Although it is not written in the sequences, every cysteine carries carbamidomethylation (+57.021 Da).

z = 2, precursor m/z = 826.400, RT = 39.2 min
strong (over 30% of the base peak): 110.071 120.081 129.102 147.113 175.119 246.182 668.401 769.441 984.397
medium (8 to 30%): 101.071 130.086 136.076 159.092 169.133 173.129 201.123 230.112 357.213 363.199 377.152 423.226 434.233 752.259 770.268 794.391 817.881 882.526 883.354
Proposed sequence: WDDESHITPPVEVK
Match confidence: 0.90
Formula: C74H110N18O25
Monoisotopic mass: 1650.7890 Da
Explained intensity: 70%
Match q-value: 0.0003
What each peak is: y1 147.113 | y2 246.182 | y6 668.401 | y7 769.441 | y8 882.526 | b6 770.268 | b7 883.354 | b8 984.397 | y1-H2O 129.102 | y1-NH3 130.086 | y3-H2O 357.213 | b6-H2O 752.259 | precursor-NH3²⁺ 817.881 | H immonium 110.071 | W immonium 159.092

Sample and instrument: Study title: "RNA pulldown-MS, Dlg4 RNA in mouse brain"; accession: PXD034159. organism=Mus musculus. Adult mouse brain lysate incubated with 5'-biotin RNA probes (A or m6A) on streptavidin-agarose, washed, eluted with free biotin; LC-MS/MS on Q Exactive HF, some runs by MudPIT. Conditions of this sample: material: brain lysate; extract: RNA pulldown eluate (biotin elution). Enzyme used for proteolysis: trypsin. MS/MS acquired on Q Exactive HF.